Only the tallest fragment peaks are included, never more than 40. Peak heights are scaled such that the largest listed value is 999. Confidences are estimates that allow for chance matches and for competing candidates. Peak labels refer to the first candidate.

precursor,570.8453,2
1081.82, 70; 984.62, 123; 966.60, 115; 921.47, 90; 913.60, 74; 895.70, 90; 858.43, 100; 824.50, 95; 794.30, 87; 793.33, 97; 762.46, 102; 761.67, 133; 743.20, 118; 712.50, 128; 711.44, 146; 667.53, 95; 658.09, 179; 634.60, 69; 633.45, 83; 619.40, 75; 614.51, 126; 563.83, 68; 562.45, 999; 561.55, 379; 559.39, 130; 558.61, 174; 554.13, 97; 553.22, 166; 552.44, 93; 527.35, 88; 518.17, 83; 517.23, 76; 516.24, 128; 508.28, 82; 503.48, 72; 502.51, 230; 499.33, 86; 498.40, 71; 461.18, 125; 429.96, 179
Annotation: 499.33 a5+, 527.35 b5+, 561.55 precursor-H2O++, 614.51 y6+, 711.44 b7+, 824.50 b8+, 913.60 y9+, 966.60 b10+, 984.62 y10+
Top hit: RAAVEALLAAR
ID confidence: high
Elemental formula: C49H89N17O14
Monoisotopic mass: 1139.6775 Da
Precursor error: -1.3 ppm
Matched intensity: 22%
From protein: Peptidase U32 collagenase domain-containing protein (CHLRE_01g052601v5, A0A2K3E859)

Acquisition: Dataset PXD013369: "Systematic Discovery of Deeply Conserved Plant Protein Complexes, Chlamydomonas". The sample was prepared from Chlamydomonas reinhardtii. Recorded for this sample: run type: fraction series; strain: UTEX 2337 (cell wall-less); material: whole cells; extract: nuclear extract (CelLytic PN kit); method: size exclusion fractionation (BioSep-SEC-s4000), Orbitrap Fusion; fraction: 27. Digestion of the proteins employed trypsin. Low-resolution MS/MS; allow 0.5 m/z on fragment masses.